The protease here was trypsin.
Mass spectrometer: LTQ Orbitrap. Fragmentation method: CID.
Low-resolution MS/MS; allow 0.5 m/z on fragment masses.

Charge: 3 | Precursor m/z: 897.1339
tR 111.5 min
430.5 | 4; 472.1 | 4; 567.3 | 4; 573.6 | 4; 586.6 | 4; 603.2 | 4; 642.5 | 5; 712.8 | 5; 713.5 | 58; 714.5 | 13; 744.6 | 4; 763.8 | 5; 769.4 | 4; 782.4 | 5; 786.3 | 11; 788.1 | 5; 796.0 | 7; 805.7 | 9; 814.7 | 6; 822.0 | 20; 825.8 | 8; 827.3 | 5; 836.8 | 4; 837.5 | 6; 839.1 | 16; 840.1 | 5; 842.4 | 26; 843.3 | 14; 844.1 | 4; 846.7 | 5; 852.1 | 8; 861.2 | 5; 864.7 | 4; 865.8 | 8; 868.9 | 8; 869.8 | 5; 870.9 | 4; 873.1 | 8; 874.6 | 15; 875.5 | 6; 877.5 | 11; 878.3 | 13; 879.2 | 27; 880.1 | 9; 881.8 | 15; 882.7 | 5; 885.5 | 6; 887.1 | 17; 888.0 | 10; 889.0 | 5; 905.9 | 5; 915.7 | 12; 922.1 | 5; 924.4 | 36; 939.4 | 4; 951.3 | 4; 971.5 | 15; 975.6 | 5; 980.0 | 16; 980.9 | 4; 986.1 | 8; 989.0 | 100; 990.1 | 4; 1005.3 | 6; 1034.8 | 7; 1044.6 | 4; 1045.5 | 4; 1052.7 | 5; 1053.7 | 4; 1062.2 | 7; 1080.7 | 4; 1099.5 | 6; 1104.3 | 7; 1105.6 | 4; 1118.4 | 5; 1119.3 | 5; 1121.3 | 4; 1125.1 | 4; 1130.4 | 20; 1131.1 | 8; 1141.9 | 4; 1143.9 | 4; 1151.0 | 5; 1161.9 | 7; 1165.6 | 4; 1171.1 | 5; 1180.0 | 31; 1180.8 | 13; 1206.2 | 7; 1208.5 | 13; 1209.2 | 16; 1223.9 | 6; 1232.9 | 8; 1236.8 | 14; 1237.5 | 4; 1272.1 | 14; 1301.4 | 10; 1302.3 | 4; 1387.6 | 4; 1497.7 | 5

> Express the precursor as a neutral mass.
It is 2688.380 Da, since (m/z − 1.00728) × 3 gives that value.

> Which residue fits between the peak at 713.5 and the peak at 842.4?
The residue matching the gap of 128.9 is glutamate (E), residue mass 129.0.

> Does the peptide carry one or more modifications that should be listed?
None.

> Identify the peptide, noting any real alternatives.
MNDNKPLTLYVVSDSLGEPGEVLAK
Probability correct: 98%
Alternative assignments: none

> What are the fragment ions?
* 603.2 = b5
* 713.5 = y7
* 714.5 = y7 M+1
* 796.0 = b14²⁺
* 842.4 = y8
* 843.3 = y8 M+1
* 887.1 = b16-H2O²⁺
* 915.7 = b17-H2O²⁺
* 924.4 = b17²⁺
* 980.0 = b18-H2O²⁺
* 989.0 = b18²⁺
* 1130.4 = b21²⁺
* 1180.0 = b22²⁺
* 1236.8 = b23²⁺
* 1272.1 = b24²⁺

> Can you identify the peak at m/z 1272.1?
At m/z 1272.1: b24²⁺, corresponding to the first 24 residues (MNDNKPLTLYVVSDSLGEPGEVLA), charge 2+.

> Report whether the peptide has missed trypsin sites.
No.

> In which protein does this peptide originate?
Putative pyruvate, phosphate dikinase regulatory protein (CPZ25_001750, A0A4P9C676), residues 4 to 28.